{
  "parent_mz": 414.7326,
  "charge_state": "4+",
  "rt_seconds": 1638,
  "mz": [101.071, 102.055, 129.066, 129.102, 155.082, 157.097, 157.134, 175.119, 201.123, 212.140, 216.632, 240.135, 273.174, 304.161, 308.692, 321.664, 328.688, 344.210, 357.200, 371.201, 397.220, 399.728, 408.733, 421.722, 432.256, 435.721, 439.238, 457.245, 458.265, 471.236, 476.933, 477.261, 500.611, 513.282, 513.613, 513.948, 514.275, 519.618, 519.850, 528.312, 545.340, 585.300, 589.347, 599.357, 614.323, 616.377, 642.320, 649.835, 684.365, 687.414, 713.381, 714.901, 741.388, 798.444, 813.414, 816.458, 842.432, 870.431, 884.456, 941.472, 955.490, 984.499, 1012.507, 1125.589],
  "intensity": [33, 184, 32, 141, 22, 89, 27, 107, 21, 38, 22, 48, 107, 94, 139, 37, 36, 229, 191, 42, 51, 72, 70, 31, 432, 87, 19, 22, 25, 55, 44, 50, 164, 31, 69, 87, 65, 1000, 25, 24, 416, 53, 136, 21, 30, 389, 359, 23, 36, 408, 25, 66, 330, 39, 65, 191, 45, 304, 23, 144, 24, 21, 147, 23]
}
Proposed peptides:
  VGALRDEVEAAIKER, secure
Elemental formula: C70H122N22O24; Monoisotopic mass: 1654.9002 Da; Precursor error: +0.6 ppm; Intensity explained: 67%; Bond coverage: 12 of 14; Protein: Polyribonucleotide nucleotidyltransferase (pnp, B2UNA9)
Fragment assignments: 101.071 internal GA-28, 102.055 Imm-E, 129.066 internal GA, 129.102 a2, 157.097 b2, 175.119 y1, 216.632 y3^2+, 273.174 y4^2+, 304.161 y2, 308.692 y5^2+, 344.210 y6^2+, 371.201 b7^2+, 399.728 y7-18^2+, 408.733 y7^2+, 432.256 y3, 439.238 y11^3+, 458.265 y8^2+, 476.933 y12^3+, 500.611 y13^3+, 514.275 y9-17^2+, 519.618 y14^3+, 528.312 y4-17, 545.340 y4, 599.357 y5-17, 616.377 y5, 649.835 y11-17^2+, 687.414 y6, 741.388 b7, 798.444 y7-18, 816.458 y7

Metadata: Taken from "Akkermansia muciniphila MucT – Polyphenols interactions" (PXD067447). This one is from Akkermansia muciniphila ATCC BAA-835. Sample details: strain: MucT (ATCC BAA-835); material: cells; medium: basal medium; treatment: vehicle control; time: 12 h. Digestion: trypsin. Instrument: Orbitrap Exploris 480 (fragmentation by HCD).